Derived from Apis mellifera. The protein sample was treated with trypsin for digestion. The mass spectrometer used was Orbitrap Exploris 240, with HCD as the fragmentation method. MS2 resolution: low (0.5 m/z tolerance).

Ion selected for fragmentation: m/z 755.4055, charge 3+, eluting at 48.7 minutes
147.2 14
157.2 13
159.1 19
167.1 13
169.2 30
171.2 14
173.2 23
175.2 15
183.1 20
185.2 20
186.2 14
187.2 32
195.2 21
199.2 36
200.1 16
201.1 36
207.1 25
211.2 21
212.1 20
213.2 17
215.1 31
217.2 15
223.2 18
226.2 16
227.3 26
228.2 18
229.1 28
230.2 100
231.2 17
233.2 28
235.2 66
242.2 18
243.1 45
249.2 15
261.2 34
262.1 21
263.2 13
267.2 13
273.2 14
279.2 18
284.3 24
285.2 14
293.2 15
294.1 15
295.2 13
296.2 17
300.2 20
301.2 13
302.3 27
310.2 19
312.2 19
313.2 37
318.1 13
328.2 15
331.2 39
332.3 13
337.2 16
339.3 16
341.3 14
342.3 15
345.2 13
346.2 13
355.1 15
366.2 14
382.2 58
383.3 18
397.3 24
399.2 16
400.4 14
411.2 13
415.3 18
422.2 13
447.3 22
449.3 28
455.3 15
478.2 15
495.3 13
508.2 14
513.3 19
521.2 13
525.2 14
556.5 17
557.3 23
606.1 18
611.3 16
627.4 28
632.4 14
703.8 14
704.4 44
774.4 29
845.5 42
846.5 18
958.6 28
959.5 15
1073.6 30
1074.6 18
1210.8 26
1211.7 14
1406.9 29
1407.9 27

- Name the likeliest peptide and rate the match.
  TQTLSIVDPVHDIAFAPNLGR
Conf.: 99%
Not ruled out: none close

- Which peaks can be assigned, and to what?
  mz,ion
175.2,y1
345.2,y3
173.2,y3(2+)
556.5,y5
627.4,y6
774.4,y7
845.5,y8
958.6,y9
1073.6,y10
1210.8,y11
606.1,y11(2+)
1406.9,y13
230.2,b2
331.2,b3
157.2,y1-H2O
215.1,y2-NH3
313.2,b3-H2O
513.3,b5-H2O
846.5,y8 iso1
959.5,y9 iso1
1074.6,y10 iso1
1211.7,y11 iso1
1407.9,y13 iso1